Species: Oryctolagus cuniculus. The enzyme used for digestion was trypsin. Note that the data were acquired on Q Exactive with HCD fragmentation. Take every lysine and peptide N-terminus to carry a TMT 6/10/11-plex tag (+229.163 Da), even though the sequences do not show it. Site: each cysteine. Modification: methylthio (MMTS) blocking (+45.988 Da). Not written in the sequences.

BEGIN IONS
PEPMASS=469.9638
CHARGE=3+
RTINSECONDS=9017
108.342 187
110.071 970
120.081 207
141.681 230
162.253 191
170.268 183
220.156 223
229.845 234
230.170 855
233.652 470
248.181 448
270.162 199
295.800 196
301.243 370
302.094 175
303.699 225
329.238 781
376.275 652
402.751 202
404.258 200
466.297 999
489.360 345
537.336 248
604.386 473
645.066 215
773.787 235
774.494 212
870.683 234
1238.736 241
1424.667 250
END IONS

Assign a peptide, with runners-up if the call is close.
VHAPGLDLK
Probability: 99%

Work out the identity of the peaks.
466.297	b2
110.071	imm(H)
230.170	tag ion
329.238	b1
376.275	y1
604.386	y3
233.652	b2^2
301.243	a1
489.360	y2
537.336	b3
774.494	y5
402.751	b6^2

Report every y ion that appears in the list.
y1, y2, y3 and y5.

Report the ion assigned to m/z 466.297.
Peak at m/z 466.297, assigned b2: the first 2 residues (VH), charge 1+.

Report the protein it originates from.
AHNAK nucleoprotein (A0A5F9CJ13), residues 621 to 629.